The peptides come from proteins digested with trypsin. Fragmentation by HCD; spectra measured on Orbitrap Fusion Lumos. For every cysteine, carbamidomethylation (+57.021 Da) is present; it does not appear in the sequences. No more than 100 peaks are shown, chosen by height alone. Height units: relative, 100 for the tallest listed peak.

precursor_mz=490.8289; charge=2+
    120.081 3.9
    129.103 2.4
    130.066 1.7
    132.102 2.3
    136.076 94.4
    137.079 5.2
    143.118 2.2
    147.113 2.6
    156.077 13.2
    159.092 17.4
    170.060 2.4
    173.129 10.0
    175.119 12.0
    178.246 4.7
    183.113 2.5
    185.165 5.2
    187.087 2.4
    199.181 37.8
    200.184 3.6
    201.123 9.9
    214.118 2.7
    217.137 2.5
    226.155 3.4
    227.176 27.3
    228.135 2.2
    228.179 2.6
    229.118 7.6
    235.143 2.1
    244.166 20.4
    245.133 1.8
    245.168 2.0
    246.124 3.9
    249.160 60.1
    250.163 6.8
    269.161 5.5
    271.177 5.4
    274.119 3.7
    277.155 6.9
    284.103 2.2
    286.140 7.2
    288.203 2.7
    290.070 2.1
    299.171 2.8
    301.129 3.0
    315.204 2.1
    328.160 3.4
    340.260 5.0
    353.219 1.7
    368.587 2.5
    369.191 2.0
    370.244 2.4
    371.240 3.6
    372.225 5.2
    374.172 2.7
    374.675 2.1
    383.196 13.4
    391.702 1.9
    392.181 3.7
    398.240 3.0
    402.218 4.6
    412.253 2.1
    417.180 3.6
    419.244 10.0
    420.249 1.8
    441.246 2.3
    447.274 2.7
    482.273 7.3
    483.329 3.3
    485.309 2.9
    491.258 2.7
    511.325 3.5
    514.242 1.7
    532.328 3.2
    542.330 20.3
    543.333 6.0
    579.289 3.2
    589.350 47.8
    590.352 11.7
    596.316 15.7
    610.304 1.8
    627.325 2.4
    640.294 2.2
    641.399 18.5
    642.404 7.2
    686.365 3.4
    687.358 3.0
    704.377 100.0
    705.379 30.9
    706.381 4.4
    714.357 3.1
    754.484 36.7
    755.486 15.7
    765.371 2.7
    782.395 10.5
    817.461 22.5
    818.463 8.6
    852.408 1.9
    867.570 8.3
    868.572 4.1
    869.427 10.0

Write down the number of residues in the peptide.
10 residues.

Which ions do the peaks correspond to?
147.113  y1 +K
244.166  y2 +P
315.204  y3 +A
372.225  y4 +G
485.309  y5 +L
542.330  y6 +G
641.399  y7 +V
754.484  y8 +L
867.570  y9 +L
227.176  b2 +IL
340.260  b3 +L
129.103  y1-H2O
226.155  y2-H2O
199.181  a2
228.135  int GLG
299.171  int GLGA
200.184  a2 isotope
228.179  b2 isotope
245.168  y2 isotope
543.333  y6 isotope
642.404  y7 isotope
755.486  y8 isotope
868.572  y9 isotope

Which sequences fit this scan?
{"ILLVGLGAPK": "99%"}